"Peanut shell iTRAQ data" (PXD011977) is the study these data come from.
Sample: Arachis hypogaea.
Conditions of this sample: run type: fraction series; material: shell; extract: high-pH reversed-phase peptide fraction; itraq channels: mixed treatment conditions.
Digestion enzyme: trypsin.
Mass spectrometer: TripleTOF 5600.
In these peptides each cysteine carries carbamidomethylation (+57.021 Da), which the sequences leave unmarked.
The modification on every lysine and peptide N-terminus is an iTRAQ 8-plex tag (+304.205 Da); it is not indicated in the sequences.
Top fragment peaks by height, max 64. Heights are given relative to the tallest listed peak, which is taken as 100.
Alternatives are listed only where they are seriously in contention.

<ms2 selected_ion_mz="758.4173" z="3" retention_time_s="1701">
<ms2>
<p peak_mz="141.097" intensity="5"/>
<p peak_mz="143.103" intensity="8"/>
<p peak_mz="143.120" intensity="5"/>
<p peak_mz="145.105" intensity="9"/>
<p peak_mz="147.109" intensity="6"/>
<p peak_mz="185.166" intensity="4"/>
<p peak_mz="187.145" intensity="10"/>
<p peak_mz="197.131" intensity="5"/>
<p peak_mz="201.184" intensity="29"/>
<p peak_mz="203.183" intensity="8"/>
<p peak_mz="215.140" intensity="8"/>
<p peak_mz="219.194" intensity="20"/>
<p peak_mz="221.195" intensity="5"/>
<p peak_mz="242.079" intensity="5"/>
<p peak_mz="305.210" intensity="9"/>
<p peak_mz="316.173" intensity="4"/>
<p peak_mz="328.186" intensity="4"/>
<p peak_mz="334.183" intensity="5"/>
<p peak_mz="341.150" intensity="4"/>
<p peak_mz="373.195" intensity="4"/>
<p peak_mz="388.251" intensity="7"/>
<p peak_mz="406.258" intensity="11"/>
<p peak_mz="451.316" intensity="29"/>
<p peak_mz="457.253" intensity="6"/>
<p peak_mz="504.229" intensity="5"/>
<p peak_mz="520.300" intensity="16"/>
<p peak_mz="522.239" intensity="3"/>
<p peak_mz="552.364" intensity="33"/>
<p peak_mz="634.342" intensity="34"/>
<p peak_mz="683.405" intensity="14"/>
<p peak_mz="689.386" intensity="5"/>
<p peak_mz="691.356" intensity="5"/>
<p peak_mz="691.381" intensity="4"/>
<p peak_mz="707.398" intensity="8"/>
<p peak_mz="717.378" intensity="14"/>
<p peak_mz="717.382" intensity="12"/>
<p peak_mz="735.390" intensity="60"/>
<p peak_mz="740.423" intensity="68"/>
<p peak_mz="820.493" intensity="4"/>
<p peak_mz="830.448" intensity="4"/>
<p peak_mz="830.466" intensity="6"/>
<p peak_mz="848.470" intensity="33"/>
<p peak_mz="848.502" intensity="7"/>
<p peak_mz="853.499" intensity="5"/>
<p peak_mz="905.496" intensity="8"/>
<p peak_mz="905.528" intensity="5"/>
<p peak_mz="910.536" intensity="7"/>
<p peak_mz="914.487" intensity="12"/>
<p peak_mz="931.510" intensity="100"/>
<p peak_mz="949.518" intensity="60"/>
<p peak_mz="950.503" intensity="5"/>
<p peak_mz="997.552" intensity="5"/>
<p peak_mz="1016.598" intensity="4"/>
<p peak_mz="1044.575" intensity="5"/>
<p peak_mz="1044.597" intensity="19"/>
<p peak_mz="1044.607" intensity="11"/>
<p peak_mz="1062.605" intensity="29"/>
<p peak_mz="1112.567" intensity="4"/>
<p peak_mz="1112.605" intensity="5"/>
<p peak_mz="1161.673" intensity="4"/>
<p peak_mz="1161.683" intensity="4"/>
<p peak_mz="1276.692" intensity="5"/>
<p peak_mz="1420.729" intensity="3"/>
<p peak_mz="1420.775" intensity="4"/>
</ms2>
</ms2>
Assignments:
mz,ion
305.210,intact tag
328.186,internal-IVD
406.258,b1
451.316,y1
520.300,b2
552.364,y2
634.342,b3
683.405,y3
707.398,a4
717.382,b4-H2O
735.390,b4
740.423,y4
830.466,b5-H2O
848.470,b5
853.499,y5
910.536,y6
931.510,b6-H2O
949.518,b6
997.552,y7
1044.597,b7-H2O
1062.605,b7
1112.605,y8
1161.683,b8
1276.692,b9
1420.775,b11
Suggested sequence: TNNTLTIVDSGIGMTK
Reliability: 99%
Lower-ranked matches: none found
Share of listed intensity explained: 68% | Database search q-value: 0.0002 | Precursor neutral mass: 2272.230 Da | Residues the ladder does not order: none